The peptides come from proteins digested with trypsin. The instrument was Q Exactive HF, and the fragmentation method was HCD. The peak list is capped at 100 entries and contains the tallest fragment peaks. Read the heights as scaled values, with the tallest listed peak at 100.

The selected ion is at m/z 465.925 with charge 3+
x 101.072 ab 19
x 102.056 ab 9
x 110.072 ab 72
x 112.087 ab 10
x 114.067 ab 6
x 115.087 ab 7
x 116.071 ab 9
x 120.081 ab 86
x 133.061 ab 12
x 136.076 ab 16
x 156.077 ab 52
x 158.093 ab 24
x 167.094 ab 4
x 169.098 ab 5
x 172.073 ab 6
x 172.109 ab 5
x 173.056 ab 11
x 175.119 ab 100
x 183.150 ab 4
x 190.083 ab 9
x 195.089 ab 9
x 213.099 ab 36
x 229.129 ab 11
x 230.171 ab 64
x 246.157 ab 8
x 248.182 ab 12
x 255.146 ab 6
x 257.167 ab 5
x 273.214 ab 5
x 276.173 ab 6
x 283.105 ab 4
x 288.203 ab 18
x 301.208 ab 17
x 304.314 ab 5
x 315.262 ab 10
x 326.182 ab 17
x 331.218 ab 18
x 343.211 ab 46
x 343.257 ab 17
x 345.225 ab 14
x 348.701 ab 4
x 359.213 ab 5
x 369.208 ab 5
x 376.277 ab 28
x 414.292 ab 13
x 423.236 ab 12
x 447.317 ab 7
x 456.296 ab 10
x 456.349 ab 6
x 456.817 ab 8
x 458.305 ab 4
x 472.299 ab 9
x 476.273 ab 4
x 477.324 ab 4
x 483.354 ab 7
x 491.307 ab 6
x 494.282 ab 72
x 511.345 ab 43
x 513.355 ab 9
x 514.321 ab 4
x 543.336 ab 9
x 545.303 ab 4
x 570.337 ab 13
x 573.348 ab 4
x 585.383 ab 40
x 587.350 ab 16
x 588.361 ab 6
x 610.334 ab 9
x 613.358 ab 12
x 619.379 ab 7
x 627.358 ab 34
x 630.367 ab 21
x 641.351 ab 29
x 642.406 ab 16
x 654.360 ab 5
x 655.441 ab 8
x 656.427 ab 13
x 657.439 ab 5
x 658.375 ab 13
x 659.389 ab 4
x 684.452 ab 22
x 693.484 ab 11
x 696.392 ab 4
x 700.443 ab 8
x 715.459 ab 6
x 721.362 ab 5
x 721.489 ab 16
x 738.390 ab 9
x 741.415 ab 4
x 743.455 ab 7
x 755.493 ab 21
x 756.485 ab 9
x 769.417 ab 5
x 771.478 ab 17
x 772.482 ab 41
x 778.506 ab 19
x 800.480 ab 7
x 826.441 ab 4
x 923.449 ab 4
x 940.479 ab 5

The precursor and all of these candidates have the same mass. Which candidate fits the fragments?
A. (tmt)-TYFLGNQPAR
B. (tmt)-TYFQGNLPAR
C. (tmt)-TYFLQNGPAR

(tmt)-TYFQGNLPAR, candidate B. The number of matched b and y ions is 7 for A, 13 for B and 7 for C.

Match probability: 99%
Peak annotations: 101.07 is imm(Q), 112.09 is imm(R-NH3), 120.08 is imm(F), 136.08 is imm(Y), 158.09 is y1-NH3, 172.11 is y3++, 175.12 is y1, 229.13 is y2-NH3, 230.17 is whole tag, 246.16 is y2, 326.18 is y3-NH3, 331.22 is b1, 343.21 is y3, 456.30 is y4, 476.27 is b2-H2O, 494.28 is b2, 570.34 is y5, 610.33 is y6-NH3, 613.36 is a3, 627.36 is y6, 641.35 is b3, 738.39 is y7-NH3, 741.42 is a4, 769.42 is b4, 826.44 is b5, 923.45 is b6-NH3, 940.48 is b6